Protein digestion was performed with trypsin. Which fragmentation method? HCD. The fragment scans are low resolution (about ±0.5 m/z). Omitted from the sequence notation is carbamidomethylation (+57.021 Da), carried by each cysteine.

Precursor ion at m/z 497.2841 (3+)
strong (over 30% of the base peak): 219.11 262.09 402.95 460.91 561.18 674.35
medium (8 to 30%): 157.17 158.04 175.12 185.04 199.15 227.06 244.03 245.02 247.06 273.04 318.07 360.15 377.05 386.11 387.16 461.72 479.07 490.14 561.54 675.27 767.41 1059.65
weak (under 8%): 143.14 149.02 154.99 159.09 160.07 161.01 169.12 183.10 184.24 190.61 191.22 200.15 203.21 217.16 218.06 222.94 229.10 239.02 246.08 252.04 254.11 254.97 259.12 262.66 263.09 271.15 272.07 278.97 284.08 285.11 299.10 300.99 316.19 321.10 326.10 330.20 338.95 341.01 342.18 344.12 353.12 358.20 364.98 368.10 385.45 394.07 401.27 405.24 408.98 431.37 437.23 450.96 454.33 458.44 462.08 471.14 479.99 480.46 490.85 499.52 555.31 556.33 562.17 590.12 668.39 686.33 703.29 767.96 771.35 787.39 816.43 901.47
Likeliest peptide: VFALSANLIAIDSR [secure, 99%]
PTMs: none; Calculated mass: 1488.8300 Da; Mass error: +0.3 ppm; Share of listed intensity explained: 42%; Neutral mass: 1488.830 Da; Stretches of unproven order: V1-F2, S5-A6
Peak identities:
157.17 y1-H2O
175.12 y1
219.11 a2
244.03 y2-H2O
245.02 y2-NH3
247.06 b2
262.09 y2
318.07 b3
360.15 y3-NH3
377.05 y3
490.14 y4
561.18 y5
674.35 y6
675.27 y6 M+1
703.29 b7
787.39 y7
816.43 b8
901.47 y8
1059.65 y10